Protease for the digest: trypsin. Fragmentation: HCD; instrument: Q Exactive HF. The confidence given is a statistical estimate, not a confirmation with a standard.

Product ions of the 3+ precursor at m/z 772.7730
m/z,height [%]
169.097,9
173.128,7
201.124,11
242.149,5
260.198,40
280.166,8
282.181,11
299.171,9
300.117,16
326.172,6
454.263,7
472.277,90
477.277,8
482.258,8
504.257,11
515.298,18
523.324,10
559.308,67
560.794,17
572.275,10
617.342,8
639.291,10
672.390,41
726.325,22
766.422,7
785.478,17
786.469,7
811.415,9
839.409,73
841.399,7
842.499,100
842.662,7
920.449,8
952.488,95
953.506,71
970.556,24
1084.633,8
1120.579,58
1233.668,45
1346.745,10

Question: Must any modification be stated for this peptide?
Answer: Yes, namely carbamidomethylation on C5.

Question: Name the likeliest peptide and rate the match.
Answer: {"SLLDC(+57.02)HIIPALLQGLLSPDLK": "99%"}

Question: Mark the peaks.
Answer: 842.499 is y(8)+ | 952.488 is b(8)+ | 472.277 is y(4)+ | 839.409 is b(7)+ | 559.308 is y(5)+ | 1120.579 is b(10)+ | 1233.668 is b(11)+ | 672.390 is y(6)+ | 260.198 is y(2)+ | 970.556 is y(9)+ | 726.325 is b(6)+ | 560.794 is b(10)++ | 785.478 is y(7)+ | 300.117 is internal-SPD | 201.124 is b(2)+ | 282.181 is internal-IPA | 1346.745 is b(12)+ | 523.324 is internal-PALLQ | 299.171 is internal-LQG | 169.097 is internal-PA | 811.415 is a(7)+ | 617.342 is b(11)++ | 173.128 is a(2)+ | 766.422 is b(14)++ | 454.263 is y(4)-H2O+ | 326.172 is internal-PDL | 242.149 is internal-LQ

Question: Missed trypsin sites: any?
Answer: No, none.

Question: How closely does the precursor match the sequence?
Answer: We calculate m/z 772.7714, so the error is +2.1 ppm.